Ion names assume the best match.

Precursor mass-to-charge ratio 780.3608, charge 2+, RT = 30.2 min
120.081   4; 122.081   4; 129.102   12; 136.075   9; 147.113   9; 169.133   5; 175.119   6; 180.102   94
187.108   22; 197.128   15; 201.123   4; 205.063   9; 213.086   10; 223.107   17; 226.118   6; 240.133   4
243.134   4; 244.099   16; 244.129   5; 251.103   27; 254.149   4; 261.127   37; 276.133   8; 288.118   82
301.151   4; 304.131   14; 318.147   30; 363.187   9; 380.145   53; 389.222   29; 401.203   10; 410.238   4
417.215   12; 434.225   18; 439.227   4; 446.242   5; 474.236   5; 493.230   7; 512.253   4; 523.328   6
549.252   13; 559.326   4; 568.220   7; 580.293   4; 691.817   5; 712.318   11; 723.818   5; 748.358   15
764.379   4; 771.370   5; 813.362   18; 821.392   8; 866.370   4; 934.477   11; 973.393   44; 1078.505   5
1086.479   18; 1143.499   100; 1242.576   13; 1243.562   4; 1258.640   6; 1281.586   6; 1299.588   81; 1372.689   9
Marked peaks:
y1+ +K: 147.113
y3+ +SE: 363.187
y4+ +A: 434.225
y5+ +D: 549.252
y6+ +Y: 712.318
y7+ +T: 813.362
y8+ +C(+57.02): 973.393
y9+ +L: 1086.479
y10+ +G: 1143.499
y11+ +V: 1242.576
y12+ +G: 1299.588
y13++ +M(+15.99): 723.818
b2+ +IM(+15.99): 261.127
b3+ +G: 318.147
b4+ +V: 417.215
b5+ +G: 474.236
y1-H2O+: 129.102
y12-H2O+: 1281.586
y13-CH4SO++: 691.817
b2-CH4SO+: 197.128
b3-CH4SO+: 254.149
b5-CH4SO+: 410.238
a4+: 389.222
a5+: 446.242
prec-CH4SO++: 748.358
int. M(+15.99)G: 205.063
int. ASE: 288.118
int. M(+15.99)GV: 304.131
int. TYD: 380.145
imm. Y: 136.075
Leading candidate: IM(+15.99)GVGLC(+57.02)TYDASEK
Assignment confidence: 0.99
Close rivals: -
Modified residues: oxidation on M2 and carbamidomethylation on C7 | Molecular formula: C65H106N16O24S2 | Calculated mass: 1558.7007 Da | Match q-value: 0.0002 | Neutral mass: 1558.707 Da

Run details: Proteins were digested with trypsin. Method used for fragmentation: HCD.